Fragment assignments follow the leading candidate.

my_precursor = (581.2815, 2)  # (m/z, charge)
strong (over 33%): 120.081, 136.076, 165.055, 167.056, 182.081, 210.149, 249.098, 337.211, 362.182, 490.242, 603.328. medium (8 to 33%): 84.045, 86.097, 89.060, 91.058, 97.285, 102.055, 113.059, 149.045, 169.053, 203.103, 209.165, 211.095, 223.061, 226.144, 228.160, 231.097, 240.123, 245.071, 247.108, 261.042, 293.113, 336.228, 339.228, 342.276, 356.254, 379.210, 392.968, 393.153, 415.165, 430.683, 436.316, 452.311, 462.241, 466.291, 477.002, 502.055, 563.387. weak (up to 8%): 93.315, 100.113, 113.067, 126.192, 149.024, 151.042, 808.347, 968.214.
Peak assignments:
m/z 182.08: y(1) +Y
m/z 249.10: b(2) +(-17.03)-QH
m/z 362.18: b(3) +L
m/z 490.24: b(4) +Q
m/z 603.33: b(5) +L
m/z 293.11: y(2)-H2O
m/z 84.05: a(1)
m/z 379.21: internal HLQ
m/z 86.10: Imm-L/I
m/z 102.06: Imm-E
m/z 120.08: Imm-F
m/z 136.08: Imm-Y
Best match: (-17.03)-QHLQLFTEY
Match confidence: 0.98
Modified residues: cyclisation to pyroglutamate on the N-terminus
Elemental formula: C55H76N12O16
Calculated monoisotopic mass: 1160.5502 Da
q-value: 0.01
Precursor neutral mass: 1160.548 Da
Order taken from the database: Q1-H2, F6-E8

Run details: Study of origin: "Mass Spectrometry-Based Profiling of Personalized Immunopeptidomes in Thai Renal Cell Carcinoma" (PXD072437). The analysed material came from Homo sapiens. Sample details: material: kidney tumour tissue; clinical group: renal cell carcinoma; extract: HLA class I immunopeptides (W6/32 immunoprecipitation); fraction: 5. The peptides were not produced by a protease digestion step. Measured on Q Exactive HF.